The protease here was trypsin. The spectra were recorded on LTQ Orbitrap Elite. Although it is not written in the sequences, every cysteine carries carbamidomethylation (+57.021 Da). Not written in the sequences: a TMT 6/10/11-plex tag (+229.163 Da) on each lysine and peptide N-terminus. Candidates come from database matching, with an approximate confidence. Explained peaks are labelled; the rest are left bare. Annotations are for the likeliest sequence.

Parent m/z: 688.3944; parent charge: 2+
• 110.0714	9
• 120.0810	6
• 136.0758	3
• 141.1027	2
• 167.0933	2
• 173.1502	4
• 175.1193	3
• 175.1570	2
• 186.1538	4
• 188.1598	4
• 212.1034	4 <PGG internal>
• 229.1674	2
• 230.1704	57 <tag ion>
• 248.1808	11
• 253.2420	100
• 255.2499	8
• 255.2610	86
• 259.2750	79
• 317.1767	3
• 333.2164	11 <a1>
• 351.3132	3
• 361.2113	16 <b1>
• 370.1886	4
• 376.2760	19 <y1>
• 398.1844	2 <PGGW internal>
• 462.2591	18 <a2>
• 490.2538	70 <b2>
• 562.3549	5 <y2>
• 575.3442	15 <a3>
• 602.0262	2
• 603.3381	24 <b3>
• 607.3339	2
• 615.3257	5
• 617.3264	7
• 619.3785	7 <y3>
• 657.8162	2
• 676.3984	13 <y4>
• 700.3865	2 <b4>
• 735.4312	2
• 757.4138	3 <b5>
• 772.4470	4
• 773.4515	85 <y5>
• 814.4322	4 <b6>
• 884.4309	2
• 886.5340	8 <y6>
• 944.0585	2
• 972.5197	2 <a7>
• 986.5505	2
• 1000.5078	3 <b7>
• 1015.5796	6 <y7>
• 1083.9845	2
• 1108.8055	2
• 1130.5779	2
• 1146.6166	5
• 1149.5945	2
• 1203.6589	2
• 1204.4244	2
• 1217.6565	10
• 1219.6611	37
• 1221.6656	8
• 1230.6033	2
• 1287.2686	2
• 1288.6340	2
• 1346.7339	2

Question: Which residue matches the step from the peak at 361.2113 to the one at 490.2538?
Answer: Difference 129.0425, in line with glutamate (E) (residue mass 129.0426).

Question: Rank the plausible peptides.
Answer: MELPGGWK
Confidence: very high, 99%